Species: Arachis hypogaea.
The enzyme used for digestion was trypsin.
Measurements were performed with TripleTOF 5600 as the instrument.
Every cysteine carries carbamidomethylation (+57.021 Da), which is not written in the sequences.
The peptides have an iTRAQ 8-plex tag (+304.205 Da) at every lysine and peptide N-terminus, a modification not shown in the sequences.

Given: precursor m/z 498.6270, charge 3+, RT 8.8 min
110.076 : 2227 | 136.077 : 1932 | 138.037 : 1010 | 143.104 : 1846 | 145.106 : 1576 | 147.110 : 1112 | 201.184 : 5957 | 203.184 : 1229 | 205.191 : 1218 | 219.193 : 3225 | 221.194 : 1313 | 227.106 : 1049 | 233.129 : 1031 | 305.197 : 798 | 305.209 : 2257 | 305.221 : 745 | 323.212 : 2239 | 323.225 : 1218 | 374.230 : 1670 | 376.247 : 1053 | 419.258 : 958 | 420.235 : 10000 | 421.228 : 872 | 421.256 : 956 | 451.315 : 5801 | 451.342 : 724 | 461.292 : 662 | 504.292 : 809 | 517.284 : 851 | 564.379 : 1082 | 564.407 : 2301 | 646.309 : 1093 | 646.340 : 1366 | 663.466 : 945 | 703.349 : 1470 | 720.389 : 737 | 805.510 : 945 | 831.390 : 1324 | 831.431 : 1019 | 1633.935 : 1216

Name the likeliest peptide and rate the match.
#1 DPEGQVIK (confident, 99%)

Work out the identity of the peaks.
451.315 y1 +K; 564.407 y2 +I; 663.466 y3 +V; 420.235 b1 +D; 517.284 b2 +P; 646.340 b3 +E; 703.349 b4 +G; 831.431 b5 +Q; 305.209 intact tag

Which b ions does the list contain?
b1, b2, b3, b4 and b5.

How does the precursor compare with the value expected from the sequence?
The deviation from the calculated m/z of 498.6310 is -8.0 ppm.